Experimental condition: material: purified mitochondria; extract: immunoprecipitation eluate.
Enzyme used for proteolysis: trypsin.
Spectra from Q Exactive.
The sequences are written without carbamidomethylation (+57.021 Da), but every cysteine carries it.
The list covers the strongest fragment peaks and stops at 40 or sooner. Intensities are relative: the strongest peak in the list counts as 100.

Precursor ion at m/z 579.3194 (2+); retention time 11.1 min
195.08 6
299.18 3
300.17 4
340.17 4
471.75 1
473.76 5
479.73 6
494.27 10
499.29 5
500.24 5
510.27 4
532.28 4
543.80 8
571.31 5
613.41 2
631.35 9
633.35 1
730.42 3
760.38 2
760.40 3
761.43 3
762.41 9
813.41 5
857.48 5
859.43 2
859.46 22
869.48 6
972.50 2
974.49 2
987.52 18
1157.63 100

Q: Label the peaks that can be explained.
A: y8^2 494.27; y4 532.28; y9^2 543.80; y5 631.35; y6 760.40; y7 859.46; b8 869.48; y8 987.52; precursor 1157.63

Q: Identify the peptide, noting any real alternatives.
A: AVQVEVKDNR
Assignment confidence: almost certain